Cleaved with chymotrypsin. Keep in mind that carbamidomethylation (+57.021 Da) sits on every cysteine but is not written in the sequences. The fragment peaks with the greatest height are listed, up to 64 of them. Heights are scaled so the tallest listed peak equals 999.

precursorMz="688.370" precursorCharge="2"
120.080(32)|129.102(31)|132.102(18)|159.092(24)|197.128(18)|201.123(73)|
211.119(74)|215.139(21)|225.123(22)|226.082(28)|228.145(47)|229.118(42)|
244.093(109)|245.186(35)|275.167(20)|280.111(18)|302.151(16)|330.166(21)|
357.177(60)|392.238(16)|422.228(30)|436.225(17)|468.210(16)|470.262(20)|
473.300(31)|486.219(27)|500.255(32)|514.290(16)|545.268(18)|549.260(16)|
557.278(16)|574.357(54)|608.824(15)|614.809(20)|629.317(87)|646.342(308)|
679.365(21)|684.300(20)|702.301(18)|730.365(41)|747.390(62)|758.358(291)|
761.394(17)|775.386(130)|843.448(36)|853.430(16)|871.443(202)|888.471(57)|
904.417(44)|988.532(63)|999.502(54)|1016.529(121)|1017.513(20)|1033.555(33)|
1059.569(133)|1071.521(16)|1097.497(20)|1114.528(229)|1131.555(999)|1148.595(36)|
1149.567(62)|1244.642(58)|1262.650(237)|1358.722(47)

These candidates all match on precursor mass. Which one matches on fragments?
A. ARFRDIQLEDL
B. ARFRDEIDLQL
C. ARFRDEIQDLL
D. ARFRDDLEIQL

C, peptide ARFRDEIQDLL. Count of matched b and y ions: 5 for A, 7 for B, 10 for C and 5 for D.

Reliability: almost certain, 99%
Marked peaks:
- 132.102: y1
- 245.186: y2
- 1148.595: y9
- 228.145: b2
- 646.342: b5
- 775.386: b6
- 888.471: b7
- 1016.529: b8
- 1131.555: b9
- 1244.642: b10
- 470.262: y4-H2O
- 211.119: b2-NH3
- 514.290: b4-NH3
- 629.317: b5-NH3
- 758.358: b6-NH3
- 871.443: b7-NH3
- 436.225: b7-NH3²⁺
- 999.502: b8-NH3
- 500.255: b8-NH3²⁺
- 1114.528: b9-NH3
- 557.278: b9-H2O²⁺
- 747.390: a6
- 988.532: a8
- 679.365: precursor-H2O²⁺
- 201.123: DL-CO internal
- 229.118: DL internal
- 244.093: QD internal
- 357.177: IQD internal
- 486.219: DEIQ internal
- 120.080: Imm-F